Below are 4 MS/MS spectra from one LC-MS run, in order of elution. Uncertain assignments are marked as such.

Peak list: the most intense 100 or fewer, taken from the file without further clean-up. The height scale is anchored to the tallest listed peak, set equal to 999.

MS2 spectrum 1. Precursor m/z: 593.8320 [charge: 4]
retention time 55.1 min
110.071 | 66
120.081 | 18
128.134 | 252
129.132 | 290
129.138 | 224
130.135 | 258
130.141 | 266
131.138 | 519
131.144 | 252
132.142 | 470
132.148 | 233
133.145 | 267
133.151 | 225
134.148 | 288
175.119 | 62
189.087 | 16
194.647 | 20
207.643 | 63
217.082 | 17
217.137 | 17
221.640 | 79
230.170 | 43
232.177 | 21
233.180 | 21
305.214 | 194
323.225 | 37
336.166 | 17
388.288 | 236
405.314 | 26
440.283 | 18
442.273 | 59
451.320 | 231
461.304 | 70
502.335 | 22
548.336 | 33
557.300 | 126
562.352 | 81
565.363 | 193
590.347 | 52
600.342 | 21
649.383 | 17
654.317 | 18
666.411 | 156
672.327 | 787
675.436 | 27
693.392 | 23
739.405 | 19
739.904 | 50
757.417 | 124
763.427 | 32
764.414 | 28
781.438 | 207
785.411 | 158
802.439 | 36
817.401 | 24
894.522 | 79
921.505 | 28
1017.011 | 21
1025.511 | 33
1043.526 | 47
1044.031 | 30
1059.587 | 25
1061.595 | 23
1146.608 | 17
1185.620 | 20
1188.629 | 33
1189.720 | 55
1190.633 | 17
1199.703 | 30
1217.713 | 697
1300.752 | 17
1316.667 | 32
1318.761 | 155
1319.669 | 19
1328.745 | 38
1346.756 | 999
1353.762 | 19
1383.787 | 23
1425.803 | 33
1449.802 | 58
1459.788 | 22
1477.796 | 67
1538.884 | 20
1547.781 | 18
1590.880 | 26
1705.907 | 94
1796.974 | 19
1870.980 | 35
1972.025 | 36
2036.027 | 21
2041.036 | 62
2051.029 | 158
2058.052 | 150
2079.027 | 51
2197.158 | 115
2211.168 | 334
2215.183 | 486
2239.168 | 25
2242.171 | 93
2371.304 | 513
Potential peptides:
#1 (tmtpro)-HDDLK(tmtpro)EMLDTNK(tmtpro) as its M+1 isotope - secure, 99%
Molecular formula: C84[13C]21H174N20[15N]6O32S
Monoisotopic mass: 2370.3035 Da
Matched intensity: 76%
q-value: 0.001
Residues the ladder does not order: none
Ion assignments:
b(6)	1346.756
b(3)	672.327
b(5)	1217.713
tag reporter	131.138
precursor	2371.304
tag reporter	132.142
tag reporter	129.132
tag reporter	134.148
tag reporter	133.145
tag reporter	130.141
tag reporter	130.135
tag reporter	128.134
tag reporter	131.144
tag reporter	132.148
y(1)	451.320
tag reporter	133.151
tag reporter	129.138
y(4)	781.438
intact tag	305.214
y(2)	565.363
b(4)	785.411
y(3)	666.411
a(6)	1318.761
b(2)	557.300
a(4)	757.417
b(9)	1705.907
K(tmtpro)E internal	562.352
b(1)²⁺	221.640
y(5)	894.522
b(7)	1477.796
Imm-H	110.071
b(1)	442.273
a(7)	1449.802
a(5)	1189.720
b(7)²⁺+i	739.904
b(6)-H2O	1328.745
y(2)-NH3	548.336
y(4)-H2O	763.427
b(5)-H2O	1199.703
y(4)-NH3	764.414
LK(tmtpro)E internal	675.436
b(8)	1590.880
K(tmtpro)EM internal	693.392
b(7)-H2O	1459.788
b(7)²⁺	739.405
b(3)-H2O	654.317
DT internal	217.082
y(3)-NH3	649.383
DT-CO internal	189.087

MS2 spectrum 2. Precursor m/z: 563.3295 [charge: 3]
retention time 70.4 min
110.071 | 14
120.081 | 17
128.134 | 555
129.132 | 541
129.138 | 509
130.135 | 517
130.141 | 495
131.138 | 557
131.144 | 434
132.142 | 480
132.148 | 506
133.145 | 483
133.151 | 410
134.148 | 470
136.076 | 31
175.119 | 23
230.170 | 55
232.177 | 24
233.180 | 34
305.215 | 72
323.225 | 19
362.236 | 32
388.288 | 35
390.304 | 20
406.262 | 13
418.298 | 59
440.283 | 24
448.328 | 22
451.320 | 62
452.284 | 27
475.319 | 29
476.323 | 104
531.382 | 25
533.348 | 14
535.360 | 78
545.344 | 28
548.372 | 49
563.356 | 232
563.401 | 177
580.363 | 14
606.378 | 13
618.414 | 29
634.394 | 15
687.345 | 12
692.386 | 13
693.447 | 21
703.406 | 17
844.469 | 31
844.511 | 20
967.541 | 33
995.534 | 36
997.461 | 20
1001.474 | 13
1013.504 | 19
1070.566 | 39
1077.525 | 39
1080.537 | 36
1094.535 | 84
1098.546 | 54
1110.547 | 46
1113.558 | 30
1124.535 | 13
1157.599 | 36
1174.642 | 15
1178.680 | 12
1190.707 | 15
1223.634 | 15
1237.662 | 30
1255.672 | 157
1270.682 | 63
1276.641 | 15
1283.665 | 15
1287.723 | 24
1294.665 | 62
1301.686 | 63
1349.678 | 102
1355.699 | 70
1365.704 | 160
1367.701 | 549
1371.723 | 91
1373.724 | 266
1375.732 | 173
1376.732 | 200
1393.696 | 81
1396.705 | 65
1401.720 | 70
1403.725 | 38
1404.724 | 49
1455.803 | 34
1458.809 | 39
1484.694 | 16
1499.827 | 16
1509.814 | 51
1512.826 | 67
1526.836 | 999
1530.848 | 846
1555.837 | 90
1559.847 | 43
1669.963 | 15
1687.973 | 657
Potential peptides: no confident match

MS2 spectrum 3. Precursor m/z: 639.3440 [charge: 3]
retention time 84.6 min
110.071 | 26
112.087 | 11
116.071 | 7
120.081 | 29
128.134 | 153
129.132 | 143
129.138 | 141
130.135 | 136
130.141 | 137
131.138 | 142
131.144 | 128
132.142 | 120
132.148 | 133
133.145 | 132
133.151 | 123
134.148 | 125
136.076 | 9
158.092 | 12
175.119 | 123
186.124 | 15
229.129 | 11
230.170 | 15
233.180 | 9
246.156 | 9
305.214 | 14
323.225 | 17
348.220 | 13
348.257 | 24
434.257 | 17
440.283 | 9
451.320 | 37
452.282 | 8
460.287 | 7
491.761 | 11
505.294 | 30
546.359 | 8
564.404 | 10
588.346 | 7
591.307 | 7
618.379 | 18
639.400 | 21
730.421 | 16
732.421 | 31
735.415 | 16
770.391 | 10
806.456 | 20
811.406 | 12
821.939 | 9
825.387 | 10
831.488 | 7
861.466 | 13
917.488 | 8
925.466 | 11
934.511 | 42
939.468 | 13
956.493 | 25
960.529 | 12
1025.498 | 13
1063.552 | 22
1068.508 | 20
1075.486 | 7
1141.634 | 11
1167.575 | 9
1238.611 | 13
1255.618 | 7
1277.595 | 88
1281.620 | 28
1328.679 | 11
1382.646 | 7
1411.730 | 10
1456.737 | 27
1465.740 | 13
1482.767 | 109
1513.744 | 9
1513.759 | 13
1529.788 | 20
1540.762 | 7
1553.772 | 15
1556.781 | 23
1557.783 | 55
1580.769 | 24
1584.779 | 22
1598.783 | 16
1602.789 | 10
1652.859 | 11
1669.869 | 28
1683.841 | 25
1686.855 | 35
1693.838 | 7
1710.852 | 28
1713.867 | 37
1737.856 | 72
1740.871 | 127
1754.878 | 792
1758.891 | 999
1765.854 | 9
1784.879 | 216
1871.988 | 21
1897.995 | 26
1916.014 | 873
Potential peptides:
#1 (tmtpro)-EAINVEQAFQTIAR plus a sodium ion in place of a proton (+21.982 Da), site not determined - uncertain, 40%
Ion assignments:
precursor	1916.014
tag reporter	128.134
tag reporter	129.132
tag reporter	131.138
tag reporter	129.138
tag reporter	130.141
tag reporter	130.135
tag reporter	132.148
tag reporter	133.145
tag reporter	131.144
tag reporter	134.148
tag reporter	133.151
y(1)	175.119
tag reporter	132.142
y(13)	1482.767
b(11)	1557.783
y(8)	934.511
b(4)	732.421
b(2)	505.294
Imm-F	120.081
y(11)-NH3	1281.620
b(10)	1456.737
a(11)	1529.788
y(9)-NH3	1068.508
y(7)	806.456
b(3)	618.379
b(1)	434.257
y(6)	735.415
intact tag	305.214
y(13)-NH3	1465.740
y(1)-NH3	158.092
b(12)-H2O	1652.859
Imm-R-NH3	112.087
y(2)-NH3	229.129
b(9)	1328.679
y(12)	1411.730
y(2)	246.156
y(10)-NH3	1167.575
y(8)-NH3	917.488
y(5)	588.346
b(5)	831.488
b(11)-NH3	1540.762
y(4)	460.287

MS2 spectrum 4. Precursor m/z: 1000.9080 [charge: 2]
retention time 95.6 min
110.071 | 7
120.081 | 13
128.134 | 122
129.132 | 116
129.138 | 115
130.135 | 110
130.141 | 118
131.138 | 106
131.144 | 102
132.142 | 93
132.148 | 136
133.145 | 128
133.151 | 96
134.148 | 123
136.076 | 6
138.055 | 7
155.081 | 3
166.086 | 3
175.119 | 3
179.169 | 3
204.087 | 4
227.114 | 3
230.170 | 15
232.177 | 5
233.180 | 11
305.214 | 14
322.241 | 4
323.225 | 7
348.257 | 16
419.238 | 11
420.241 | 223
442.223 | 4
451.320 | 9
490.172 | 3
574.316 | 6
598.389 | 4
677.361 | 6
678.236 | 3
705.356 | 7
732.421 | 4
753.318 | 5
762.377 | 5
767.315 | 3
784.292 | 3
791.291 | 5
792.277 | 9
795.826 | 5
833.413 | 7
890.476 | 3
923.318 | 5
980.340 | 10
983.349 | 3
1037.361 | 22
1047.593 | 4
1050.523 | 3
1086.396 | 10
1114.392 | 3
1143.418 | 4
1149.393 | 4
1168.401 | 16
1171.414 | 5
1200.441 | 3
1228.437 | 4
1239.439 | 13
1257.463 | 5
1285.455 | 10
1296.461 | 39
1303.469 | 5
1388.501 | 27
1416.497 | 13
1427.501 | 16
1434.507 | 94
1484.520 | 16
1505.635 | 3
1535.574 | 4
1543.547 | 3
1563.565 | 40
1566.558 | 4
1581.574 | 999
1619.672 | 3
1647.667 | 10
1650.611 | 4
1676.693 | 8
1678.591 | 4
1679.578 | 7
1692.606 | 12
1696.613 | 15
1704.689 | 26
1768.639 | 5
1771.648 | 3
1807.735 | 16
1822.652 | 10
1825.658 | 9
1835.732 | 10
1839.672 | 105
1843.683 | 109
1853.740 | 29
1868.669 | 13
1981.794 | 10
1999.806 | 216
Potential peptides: not identified

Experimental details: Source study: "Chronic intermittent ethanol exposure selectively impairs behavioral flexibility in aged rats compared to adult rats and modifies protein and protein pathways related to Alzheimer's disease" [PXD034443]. Sample organism: Rattus norvegicus. Conditions of this sample: material: hippocampus; time: aged (70 weeks old at start); tmt mix: ethanol gavage and water gavage rats; fraction: 1. Protease used: trypsin. The instrument used was Q Exactive HF.